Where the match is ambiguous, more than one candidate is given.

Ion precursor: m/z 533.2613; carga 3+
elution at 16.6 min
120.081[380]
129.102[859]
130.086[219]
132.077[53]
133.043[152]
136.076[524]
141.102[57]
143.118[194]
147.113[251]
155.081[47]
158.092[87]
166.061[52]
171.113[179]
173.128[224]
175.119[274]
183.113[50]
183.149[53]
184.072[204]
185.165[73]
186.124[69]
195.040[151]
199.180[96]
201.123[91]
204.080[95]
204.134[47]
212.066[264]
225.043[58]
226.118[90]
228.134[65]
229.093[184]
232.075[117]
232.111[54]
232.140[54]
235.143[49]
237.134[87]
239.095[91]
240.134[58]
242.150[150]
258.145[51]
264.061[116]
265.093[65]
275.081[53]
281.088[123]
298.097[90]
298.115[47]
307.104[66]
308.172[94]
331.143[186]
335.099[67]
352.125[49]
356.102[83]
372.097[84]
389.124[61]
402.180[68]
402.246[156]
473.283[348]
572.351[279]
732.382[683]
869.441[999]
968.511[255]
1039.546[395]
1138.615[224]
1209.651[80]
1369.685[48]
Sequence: NNC(+57.02)AVAVHC(+57.02)VAGLGR
Confidence in the match: 99%
Close rivals: n/a
PTMs: carbamidomethylation on C3 and carbamidomethylation on C9
Molecular formula: C64H108N24O20S2
Monoisotopic mass: 1596.7613 Da
Precursor mass error: +0.5 ppm
Intensity explained: 57%
Source protein: Protein tyrosine phosphatase (PF3D7_1113100, Q8IIN1)
Neutral mass: 1596.762 Da
Interpreted peaks:
120.081[380] = none
129.102[859] = none
130.086[219] = none
132.077[53] = none
133.043[152] = immonium C(cam)
136.076[524] = none
141.102[57] = none
143.118[194] = AV-CO internal
147.113[251] = none
155.081[47] = none
158.092[87] = y1-NH3
166.061[52] = none
171.113[179] = AV internal
173.128[224] = none
175.119[274] = y1
183.113[50] = none
183.149[53] = none
184.072[204] = none
185.165[73] = none
186.124[69] = none
195.040[151] = none
199.180[96] = none
201.123[91] = none
204.080[95] = C(+57.02)A-CO internal
204.134[47] = none
212.066[264] = b2-NH3
225.043[58] = none
226.118[90] = none
228.134[65] = VAG internal
229.093[184] = b2
232.075[117] = C(+57.02)A internal
232.111[54] = none
232.140[54] = y2
235.143[49] = none
237.134[87] = VH internal
239.095[91] = none
240.134[58] = none
242.150[150] = AVA internal
258.145[51] = none
264.061[116] = none
265.093[65] = none
275.081[53] = NC(+57.02) internal
281.088[123] = none
298.097[90] = HC(+57.02) internal
298.115[47] = none
307.104[66] = none
308.172[94] = AVH internal
331.143[186] = C(+57.02)AV internal
335.099[67] = none
352.125[49] = none
356.102[83] = none
372.097[84] = b3-NH3
389.124[61] = b3
402.180[68] = C(+57.02)AVA internal
402.246[156] = y4
473.283[348] = y5
572.351[279] = y6
732.382[683] = y7
869.441[999] = y8
968.511[255] = y9
1039.546[395] = y10
1138.615[224] = y11
1209.651[80] = y12
1369.685[48] = y13

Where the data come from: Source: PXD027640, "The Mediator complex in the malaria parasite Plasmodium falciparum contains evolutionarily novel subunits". Source organism: Plasmodium falciparum 3D7. Conditions of this sample: strain: 3D7; genotype: PfMed31 HA-tagged; treatment: bait: PfMed31-HA. Proteins were subjected to digestion with trypsin. Analysis was carried out on Q Exactive.